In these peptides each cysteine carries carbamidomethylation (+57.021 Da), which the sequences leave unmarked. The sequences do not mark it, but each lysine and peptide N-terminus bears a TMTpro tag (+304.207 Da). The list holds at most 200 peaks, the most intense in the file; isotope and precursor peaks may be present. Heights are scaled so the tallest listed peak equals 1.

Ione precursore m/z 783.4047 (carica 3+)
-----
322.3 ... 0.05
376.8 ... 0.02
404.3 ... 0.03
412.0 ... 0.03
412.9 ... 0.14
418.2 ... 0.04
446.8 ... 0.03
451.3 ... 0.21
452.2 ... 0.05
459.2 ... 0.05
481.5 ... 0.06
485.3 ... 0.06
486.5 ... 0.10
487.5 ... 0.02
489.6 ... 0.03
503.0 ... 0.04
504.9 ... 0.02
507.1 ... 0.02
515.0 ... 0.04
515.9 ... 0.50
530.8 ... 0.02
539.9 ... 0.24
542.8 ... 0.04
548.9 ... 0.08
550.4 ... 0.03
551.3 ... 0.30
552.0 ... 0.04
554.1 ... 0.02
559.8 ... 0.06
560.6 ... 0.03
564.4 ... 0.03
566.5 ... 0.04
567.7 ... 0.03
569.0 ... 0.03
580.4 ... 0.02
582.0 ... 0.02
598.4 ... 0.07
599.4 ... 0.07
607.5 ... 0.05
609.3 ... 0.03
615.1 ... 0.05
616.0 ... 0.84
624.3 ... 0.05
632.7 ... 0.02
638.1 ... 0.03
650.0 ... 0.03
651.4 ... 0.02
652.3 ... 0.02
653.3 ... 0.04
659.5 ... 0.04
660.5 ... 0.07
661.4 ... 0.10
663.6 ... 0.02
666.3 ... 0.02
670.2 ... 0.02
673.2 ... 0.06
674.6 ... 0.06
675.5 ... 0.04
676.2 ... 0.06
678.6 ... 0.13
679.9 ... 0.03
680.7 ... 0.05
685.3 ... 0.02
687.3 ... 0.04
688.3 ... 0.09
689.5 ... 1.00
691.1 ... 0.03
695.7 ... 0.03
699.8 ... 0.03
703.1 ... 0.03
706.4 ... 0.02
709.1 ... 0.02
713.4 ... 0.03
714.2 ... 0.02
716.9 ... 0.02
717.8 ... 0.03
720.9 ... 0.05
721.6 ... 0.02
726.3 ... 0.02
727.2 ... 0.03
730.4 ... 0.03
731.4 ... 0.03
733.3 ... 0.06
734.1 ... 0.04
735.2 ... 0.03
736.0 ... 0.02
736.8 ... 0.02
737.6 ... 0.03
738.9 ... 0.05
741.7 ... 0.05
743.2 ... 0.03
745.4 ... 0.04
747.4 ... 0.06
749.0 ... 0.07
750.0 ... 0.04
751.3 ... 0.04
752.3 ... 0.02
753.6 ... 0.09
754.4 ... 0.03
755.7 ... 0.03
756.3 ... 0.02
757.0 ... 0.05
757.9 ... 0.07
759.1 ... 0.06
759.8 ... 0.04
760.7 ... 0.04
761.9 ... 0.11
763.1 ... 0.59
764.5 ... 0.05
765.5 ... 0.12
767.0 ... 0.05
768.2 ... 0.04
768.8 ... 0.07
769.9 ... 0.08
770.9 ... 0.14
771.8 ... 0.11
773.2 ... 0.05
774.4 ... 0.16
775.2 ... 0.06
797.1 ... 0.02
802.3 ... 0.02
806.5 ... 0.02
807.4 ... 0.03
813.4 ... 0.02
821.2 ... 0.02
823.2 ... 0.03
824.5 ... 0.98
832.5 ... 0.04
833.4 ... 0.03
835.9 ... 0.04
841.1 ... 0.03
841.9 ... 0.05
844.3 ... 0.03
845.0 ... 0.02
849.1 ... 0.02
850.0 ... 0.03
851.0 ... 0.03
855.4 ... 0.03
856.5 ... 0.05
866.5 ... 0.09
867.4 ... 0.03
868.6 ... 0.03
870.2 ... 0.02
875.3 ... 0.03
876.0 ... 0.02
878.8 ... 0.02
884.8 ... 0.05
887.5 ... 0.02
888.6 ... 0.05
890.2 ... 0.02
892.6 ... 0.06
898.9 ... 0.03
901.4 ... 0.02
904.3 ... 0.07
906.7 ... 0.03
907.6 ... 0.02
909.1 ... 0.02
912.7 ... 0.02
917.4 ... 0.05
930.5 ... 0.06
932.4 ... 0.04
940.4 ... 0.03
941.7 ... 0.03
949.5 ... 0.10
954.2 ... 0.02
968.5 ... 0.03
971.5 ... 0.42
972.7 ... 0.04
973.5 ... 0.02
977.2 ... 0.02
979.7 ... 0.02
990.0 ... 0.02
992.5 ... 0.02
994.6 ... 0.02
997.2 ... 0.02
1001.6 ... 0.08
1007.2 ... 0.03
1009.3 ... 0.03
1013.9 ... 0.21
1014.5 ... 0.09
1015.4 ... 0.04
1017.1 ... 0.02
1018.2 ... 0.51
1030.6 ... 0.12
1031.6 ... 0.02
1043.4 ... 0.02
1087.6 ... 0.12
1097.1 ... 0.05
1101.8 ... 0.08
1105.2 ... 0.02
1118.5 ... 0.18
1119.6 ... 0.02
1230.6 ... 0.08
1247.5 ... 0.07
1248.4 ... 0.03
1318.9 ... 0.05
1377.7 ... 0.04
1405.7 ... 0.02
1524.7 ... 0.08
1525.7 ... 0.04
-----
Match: LQQENLAEFFPQNYFR
Reliability: near certain
Alternatives: none
Precursor mass error: +0.0 ppm
Cleavages seen: 8 of 15
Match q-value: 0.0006
Protein: Telomere length regulation protein TEL2 homolog (TELO2, Q9Y4R8)
Location: 171-186
Observed mass: 2347.192 Da
Residues whose order the peaks leave open: Q2-L6, A7-E8, P11-N13
Matched peaks: [(689.5, "b9²⁺"), (824.5, "y6"), (616.0, "b8²⁺"), (763.1, "b10²⁺"), (515.9, "b6²⁺"), (971.5, "y7"), (551.3, "b7²⁺ or y8-NH3²⁺"), (1013.9, "b14²⁺"), (1118.5, "y8"), (412.9, "y6²⁺"), (1030.6, "b6"), (1087.6, "b15²⁺"), (486.5, "y7²⁺"), (866.5, "b12-H2O²⁺"), (1230.6, "b8"), (1524.7, "b10"), (485.3, "y3"), (322.3, "y2"), (1525.7, "b10 isotope"), (972.7, "y7 isotope"), (418.2, "b1"), (1377.7, "b9"), (1119.6, "y8 isotope"), (1031.6, "b6 isotope")]

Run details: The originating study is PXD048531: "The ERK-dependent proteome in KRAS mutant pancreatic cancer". Sample origin: Homo sapiens. The sample: material: cultured cells; health: pancreatic ductal adenocarcinoma (KRAS mutant); extract: total peptides (global proteome); multiplexed conditions: SCH772984 1 uM vs vehicle (DMSO), 1 h and 24 h; fraction: 15. The digesting enzyme was trypsin. The spectra come from Orbitrap Fusion Lumos, and fragmentation was by CID. Low-resolution MS/MS; allow 0.5 m/z on fragment masses.